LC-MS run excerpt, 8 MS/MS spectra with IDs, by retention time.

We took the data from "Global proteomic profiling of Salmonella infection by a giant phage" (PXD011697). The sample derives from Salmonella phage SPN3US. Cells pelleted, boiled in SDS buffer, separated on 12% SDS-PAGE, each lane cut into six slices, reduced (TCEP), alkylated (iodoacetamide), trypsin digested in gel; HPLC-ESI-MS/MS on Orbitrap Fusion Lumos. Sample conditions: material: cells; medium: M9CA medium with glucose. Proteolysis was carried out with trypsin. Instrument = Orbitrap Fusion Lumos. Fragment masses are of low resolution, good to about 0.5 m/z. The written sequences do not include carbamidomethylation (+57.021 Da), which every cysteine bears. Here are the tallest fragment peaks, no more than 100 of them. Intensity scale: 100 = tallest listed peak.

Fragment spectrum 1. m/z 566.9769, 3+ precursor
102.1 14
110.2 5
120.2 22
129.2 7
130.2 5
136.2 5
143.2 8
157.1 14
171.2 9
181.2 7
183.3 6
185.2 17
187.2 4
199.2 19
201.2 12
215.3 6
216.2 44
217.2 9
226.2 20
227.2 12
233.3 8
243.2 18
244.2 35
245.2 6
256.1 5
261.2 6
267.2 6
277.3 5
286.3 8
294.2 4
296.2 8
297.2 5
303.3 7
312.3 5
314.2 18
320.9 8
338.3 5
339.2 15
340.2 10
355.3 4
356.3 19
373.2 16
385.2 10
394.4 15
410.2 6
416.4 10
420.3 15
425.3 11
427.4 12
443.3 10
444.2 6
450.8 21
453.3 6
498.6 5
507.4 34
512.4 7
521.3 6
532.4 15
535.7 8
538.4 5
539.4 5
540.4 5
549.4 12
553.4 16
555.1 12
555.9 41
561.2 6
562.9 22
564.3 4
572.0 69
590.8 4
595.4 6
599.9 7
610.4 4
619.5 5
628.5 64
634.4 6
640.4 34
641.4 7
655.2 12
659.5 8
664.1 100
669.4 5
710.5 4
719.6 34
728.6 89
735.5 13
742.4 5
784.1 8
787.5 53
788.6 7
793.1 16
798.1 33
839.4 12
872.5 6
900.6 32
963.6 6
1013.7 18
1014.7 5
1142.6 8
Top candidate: NEEALELLFSHLRK
Match confidence: very strong
PTMs: none | Precursor mass error: -0.7 ppm | Order not shown by the fragments: R13-K14
Identified fragments: 110.2 = imm H, 120.2 = imm F, 129.2 = y1-H2O+, 216.2 = a2+, 226.2 = b2-H2O+, 244.2 = b2+, 277.3 = y4++, 286.3 = y2-NH3+, 303.3 = y2+, 355.3 = b3-H2O+, 356.3 = b3-NH3+, 373.2 = b3+, 394.4 = y6++, 416.4 = y3+, 443.3 = y11+++, 450.8 = y7++, 507.4 = y8++, 521.3 = b9-H2O++, 539.4 = b5-H2O+, 553.4 = y4+, 562.9 = y9-H2O++, 572.0 = y9++, 628.5 = y10++, 640.4 = y5+, 641.4 = y5+ isotope, 664.1 = y11++, 669.4 = b6-NH3+, 719.6 = y12-H2O++, 728.6 = y12++, 787.5 = y6+, 788.6 = y6+ isotope, 793.1 = y13++, 900.6 = y7+, 1013.7 = y8+, 1014.7 = y8+ isotope, 1142.6 = y9+

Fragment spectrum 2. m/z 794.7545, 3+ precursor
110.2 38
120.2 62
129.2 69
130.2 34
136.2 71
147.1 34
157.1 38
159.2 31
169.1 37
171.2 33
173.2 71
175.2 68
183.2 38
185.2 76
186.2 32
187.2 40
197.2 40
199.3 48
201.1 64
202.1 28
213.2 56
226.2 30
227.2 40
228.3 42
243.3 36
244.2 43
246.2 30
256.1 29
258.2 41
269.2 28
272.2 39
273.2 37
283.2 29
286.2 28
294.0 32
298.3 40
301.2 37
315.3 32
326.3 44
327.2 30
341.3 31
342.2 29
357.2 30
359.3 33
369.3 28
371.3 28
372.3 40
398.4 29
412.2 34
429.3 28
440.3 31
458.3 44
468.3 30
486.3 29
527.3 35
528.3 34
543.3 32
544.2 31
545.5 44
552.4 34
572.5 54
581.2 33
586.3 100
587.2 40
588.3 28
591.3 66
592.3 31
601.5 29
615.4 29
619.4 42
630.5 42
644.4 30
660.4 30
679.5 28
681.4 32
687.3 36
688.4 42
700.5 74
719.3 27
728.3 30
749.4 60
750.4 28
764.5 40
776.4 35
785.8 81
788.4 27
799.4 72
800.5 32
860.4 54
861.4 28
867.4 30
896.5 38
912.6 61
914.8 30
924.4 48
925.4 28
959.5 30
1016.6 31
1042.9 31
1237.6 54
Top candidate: EAACVGVTAGASAPDILVQNVIAR
Match confidence: very strong
PTMs: only the fixed ones | Precursor mass error: +1.8 ppm | Order not shown by the fragments: E1-A2, C4-V7, A9-A13, P14-D15
Identified fragments: 173.2 = a2+, 175.2 = y1+, 201.1 = b2+, 244.2 = a3+, 246.2 = y2+, 272.2 = b3+, 359.3 = y3+, 458.3 = y4+, 572.5 = y5+, 679.5 = b15++, 687.3 = b7+, 700.5 = y6+, 788.4 = b8+, 799.4 = y7+, 800.5 = y7+ isotope, 912.6 = y8+, 1237.6 = y11+

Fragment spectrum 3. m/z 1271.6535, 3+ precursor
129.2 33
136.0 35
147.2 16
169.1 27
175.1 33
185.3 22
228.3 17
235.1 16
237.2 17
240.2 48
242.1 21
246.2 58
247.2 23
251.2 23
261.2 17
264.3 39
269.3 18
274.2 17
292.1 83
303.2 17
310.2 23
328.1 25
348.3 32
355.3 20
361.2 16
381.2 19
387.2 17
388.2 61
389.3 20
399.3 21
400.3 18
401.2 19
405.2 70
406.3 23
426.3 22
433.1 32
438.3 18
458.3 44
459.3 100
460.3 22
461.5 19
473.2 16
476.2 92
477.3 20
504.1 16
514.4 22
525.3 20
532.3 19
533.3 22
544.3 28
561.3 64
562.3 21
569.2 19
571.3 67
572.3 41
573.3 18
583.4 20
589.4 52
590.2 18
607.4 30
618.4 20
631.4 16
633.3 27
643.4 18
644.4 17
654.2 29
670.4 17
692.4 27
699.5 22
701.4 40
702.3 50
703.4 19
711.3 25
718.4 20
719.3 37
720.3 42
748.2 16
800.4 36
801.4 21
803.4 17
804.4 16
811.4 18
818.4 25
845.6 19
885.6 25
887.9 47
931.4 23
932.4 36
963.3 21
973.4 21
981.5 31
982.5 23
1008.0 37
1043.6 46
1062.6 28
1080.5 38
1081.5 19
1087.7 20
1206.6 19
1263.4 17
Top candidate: QYIAIMPGDYQGTVYVPAAPGSLTLYGTGEKPIDVK
Match confidence: very strong
PTMs: none | Precursor mass error: +0.1 ppm | Order not shown by the fragments: Q1-Y2, P7-V16, P17-L25, G27-T28, G29-E30, P32-I33
Identified fragments: 129.2 = y1-H2O+, 136.0 = imm Y, 147.2 = y1+, 246.2 = y2+, 264.3 = a2+, 292.1 = b2+, 361.2 = y3+, 387.2 = b3-H2O+, 388.2 = b3-NH3+, 389.3 = b3-NH3+ isotope, 405.2 = b3+, 406.3 = b3+ isotope, 459.3 = b4-NH3+, 460.3 = b4-NH3+ isotope, 476.2 = b4+, 477.3 = b4+ isotope, 571.3 = y5+, 589.4 = b5+, 590.2 = b5+ isotope, 692.4 = a6+, 699.5 = y6+, 720.3 = b6+, 800.4 = b7-NH3+, 801.4 = b7-NH3+ isotope, 885.6 = y8+, 887.9 = y26+++ or y17++, 1008.0 = y20++, 1043.6 = y10+, 1206.6 = y11+

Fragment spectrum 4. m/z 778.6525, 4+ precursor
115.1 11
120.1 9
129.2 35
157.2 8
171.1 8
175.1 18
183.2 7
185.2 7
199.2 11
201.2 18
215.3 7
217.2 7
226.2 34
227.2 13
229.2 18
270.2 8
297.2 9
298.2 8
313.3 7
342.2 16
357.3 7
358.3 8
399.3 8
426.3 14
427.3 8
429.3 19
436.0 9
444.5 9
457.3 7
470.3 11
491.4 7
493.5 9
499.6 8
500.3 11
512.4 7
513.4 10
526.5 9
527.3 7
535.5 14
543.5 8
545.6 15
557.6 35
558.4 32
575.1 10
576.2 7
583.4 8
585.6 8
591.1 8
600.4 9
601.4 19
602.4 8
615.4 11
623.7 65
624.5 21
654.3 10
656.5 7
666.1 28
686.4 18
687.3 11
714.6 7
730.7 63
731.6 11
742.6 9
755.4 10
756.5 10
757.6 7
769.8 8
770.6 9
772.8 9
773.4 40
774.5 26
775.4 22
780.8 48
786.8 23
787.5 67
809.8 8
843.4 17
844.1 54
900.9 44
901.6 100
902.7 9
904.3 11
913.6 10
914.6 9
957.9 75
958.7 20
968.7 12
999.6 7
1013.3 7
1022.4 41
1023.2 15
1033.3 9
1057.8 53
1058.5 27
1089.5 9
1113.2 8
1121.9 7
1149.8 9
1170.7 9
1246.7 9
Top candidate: SEKPMLSPQAELDLLETDERLDALLER
Match confidence: very strong
PTMs: none | Precursor mass error: +0.1 ppm | Order not shown by the fragments: S1-E2, K3-L6, R20-D22, A23-E26
Identified fragments: 157.2 = y1-H2O+, 175.1 = y1+, 217.2 = b2+, 399.3 = y3-H2O+, 436.0 = b8++, 493.5 = y8++, 512.4 = y4-H2O+, 513.4 = y4-NH3+, 535.5 = b10++, 583.4 = y5-H2O+, 601.4 = y5+, 602.4 = y5+ isotope, 615.4 = y10++, 656.5 = b12++, 666.1 = y11++, 686.4 = b6+, 687.3 = b6+ isotope, 730.7 = y12++, 755.4 = b7-H2O+, 770.6 = b14++, 773.4 = b7+, 774.5 = b7+ isotope, 780.8 = y20+++, 786.8 = y13++, 843.4 = y14++, 900.9 = y15++, 957.9 = y16++, 999.6 = b18++, 1013.3 = y17-H2O++, 1022.4 = y17++, 1057.8 = y18++, 1121.9 = y19++

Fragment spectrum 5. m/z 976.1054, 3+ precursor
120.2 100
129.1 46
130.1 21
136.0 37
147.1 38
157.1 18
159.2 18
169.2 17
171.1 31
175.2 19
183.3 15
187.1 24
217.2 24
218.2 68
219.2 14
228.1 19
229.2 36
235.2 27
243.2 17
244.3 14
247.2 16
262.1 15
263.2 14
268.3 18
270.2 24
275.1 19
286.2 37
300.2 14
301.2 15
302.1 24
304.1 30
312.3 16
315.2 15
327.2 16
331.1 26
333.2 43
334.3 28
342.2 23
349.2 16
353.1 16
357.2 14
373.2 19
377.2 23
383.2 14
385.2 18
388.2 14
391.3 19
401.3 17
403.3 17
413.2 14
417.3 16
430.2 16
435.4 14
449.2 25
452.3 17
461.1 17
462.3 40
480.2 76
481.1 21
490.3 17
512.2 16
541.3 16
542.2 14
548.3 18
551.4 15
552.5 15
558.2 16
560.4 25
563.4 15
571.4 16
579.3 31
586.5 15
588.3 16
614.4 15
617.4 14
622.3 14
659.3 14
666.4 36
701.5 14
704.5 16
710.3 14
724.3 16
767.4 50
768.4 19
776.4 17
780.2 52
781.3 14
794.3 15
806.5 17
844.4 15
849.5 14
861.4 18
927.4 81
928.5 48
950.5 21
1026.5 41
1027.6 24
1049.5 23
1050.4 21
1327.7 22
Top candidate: GTLGYTEDDVVSTDFNGEVCTSVFDAK
Match confidence: strong
PTMs: only the fixed ones | Precursor mass error: +2.8 ppm | Order not shown by the fragments: G1-T2, L3-E18
Identified fragments: 120.2 = imm F, 129.1 = y1-H2O+, 136.0 = imm Y, 147.1 = y1+, 159.2 = b2+, 218.2 = y2+, 301.2 = a4+, 333.2 = y3+, 462.3 = y4-H2O+, 480.2 = y4+, 481.1 = y4+ isotope, 579.3 = y5+, 666.4 = y6+, 767.4 = y7+, 768.4 = y7+ isotope, 927.4 = y8+, 928.5 = y8+ isotope, 1026.5 = y9+, 1027.6 = y9+ isotope

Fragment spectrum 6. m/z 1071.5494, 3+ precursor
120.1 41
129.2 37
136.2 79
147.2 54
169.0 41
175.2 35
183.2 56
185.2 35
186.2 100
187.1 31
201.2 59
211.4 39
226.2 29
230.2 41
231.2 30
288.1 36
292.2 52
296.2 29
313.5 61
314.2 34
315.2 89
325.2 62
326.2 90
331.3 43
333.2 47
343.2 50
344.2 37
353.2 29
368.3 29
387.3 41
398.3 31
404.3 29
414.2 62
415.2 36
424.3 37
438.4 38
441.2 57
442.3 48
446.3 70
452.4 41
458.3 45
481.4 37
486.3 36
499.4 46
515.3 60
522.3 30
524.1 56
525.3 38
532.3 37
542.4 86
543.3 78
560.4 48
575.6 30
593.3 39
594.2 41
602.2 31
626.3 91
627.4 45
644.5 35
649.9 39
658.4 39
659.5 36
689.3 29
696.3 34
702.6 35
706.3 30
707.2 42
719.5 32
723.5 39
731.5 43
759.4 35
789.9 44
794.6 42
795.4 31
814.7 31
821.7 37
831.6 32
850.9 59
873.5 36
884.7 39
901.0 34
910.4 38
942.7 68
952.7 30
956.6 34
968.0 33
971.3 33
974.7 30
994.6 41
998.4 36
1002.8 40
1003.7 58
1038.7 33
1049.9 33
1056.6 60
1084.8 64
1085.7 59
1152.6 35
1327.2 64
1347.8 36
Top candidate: GQFAGVPLNLLGDKTTADYVDAGYWAASAIK
Match confidence: strong
PTMs: none | Precursor mass error: +2.3 ppm | Order not shown by the fragments: G1-Q2, G5-K14, T15-V20, D21-S28, A29-I30
Identified fragments: 120.1 = imm F, 136.2 = imm Y, 147.2 = y1+, 186.2 = b2+, 331.3 = y3+, 333.2 = b3+, 404.3 = b4+, 560.4 = y6+ or b6+, 575.6 = b12-H2O++, 706.3 = b14++, 1152.6 = y11+, 1327.2 = y25++ or b25++

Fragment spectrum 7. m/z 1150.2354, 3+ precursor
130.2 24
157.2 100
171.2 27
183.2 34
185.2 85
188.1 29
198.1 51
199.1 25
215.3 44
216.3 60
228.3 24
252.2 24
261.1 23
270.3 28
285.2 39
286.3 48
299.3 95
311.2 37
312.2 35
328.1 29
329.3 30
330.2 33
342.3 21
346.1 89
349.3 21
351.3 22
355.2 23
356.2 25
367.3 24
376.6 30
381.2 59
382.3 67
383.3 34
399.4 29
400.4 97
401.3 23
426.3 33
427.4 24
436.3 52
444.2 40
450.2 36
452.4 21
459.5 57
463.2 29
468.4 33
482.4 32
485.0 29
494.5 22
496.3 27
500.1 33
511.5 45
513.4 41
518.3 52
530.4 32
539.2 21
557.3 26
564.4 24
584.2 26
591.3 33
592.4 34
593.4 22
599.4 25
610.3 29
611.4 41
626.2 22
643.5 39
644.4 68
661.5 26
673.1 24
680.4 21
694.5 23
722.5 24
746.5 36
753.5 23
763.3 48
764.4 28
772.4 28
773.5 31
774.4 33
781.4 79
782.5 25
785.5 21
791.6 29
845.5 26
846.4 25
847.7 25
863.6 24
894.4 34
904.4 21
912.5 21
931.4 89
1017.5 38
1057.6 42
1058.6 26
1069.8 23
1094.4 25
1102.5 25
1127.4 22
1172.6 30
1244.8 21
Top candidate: ALNTLDYAVGNLGNHEFNYGLDYLHNALAGAK
Match confidence: very strong
PTMs: none | Precursor mass error: -0.1 ppm | Order not shown by the fragments: A1-L2, D6-Y7, A8-V9, G10-L12, G13-N18, Y19-L21, A29-K32
Identified fragments: 130.2 = y1-NH3+, 157.2 = a2+, 185.2 = b2+, 299.3 = b3+, 346.1 = y4+, 400.4 = b4+, 401.3 = b4+ isotope, 459.5 = y5+, 496.3 = b5-NH3+, 513.4 = b5+, 530.4 = y6+, 610.3 = b6-H2O+, 644.4 = y7+, 753.5 = y14++, 781.4 = y8+, 782.5 = y8+ isotope, 791.6 = b7+, 845.5 = b8-NH3+, 894.4 = y9+, 1057.6 = y10+, 1058.6 = y10+ isotope, 1102.5 = y20++, 1172.6 = y11+, 1244.8 = y23++

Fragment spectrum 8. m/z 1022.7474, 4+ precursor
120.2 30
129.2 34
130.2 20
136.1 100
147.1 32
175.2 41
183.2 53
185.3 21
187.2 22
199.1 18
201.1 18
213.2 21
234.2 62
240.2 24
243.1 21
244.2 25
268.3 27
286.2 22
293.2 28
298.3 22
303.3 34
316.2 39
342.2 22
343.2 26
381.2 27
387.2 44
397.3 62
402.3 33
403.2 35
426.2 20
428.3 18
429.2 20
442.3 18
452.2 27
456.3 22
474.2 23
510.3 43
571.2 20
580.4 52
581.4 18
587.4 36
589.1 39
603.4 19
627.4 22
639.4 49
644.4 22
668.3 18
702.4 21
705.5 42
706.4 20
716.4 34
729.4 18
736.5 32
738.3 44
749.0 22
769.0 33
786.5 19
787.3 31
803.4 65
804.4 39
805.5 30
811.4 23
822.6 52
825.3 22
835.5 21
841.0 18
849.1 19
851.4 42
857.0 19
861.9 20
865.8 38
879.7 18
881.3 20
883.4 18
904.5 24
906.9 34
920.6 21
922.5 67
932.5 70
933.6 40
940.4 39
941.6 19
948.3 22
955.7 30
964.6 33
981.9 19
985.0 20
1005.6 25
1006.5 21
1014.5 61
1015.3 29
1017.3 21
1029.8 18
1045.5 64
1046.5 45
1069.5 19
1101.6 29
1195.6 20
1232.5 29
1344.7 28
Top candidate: GFYAEHDGKPFFDGLVEFM(ox)TSGPIVVSVLESENAVQR
Match confidence: strong
PTMs: oxidation on M19 | Precursor mass error: -1.7 ppm | Order not shown by the fragments: F2-K9, P10-E17, F18-S21, G22-V28, N33-A34
Identified fragments: 120.2 = imm F, 136.1 = imm Y, 175.2 = y1+, 187.2 = b2-H2O+, 286.2 = y2-NH3+, 303.3 = y2+, 402.3 = y3+, 456.3 = y4-NH3+, 587.4 = y5+, 716.4 = y6+, 803.4 = y7+, 804.4 = y7+ isotope, 849.1 = y16++, 932.5 = y8+, 933.6 = y8+ isotope, 955.7 = b17++, 1005.6 = b9+, 1045.5 = y9+, 1046.5 = y9+ isotope, 1232.5 = b11-NH3+, 1344.7 = y36+++